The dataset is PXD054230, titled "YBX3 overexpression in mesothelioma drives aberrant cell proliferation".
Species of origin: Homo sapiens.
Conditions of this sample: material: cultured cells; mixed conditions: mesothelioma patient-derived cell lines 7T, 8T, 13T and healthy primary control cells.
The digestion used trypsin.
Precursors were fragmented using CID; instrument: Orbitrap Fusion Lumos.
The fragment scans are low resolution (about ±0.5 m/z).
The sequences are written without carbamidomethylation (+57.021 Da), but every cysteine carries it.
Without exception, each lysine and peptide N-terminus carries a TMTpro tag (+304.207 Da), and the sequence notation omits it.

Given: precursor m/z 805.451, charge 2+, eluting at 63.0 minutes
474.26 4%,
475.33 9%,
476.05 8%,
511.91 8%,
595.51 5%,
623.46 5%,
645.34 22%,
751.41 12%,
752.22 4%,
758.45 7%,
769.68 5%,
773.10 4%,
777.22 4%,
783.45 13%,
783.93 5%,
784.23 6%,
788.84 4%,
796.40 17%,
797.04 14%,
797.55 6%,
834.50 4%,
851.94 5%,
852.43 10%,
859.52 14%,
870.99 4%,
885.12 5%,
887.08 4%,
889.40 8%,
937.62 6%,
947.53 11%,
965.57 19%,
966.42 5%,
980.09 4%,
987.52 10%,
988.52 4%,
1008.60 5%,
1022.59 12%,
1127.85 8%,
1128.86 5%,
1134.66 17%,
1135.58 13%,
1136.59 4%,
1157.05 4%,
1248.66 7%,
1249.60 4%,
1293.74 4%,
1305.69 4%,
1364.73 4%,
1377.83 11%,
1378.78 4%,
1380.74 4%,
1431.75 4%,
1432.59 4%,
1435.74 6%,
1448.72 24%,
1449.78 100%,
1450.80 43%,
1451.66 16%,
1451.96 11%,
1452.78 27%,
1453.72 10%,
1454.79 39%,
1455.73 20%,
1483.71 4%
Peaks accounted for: y5 = 475.33, y7 = 645.34, y8 = 758.45, y9 = 859.52, y10 = 987.52, y11 = 1134.66, y12 = 1248.66, b3 = 623.46, b4 = 751.41, b5 = 852.43, b6 = 965.57, b7 = 1022.59, b10 = 1293.74, b11 = 1364.73, b12 = 1435.74, b5-H2O = 834.50, b6-H2O = 947.53, a3 = 595.51, a6 = 937.62, precursor-H2O++ = 796.40, b4 M+1 = 752.22, b6 M+1 = 966.42, y10 M+1 = 988.52, y12 M+1 = 1249.60
Peptide: GNFQTIGLSAAAR [0.99]
Monoisotopic mass: 1608.8908 Da; Share of listed intensity explained: 31%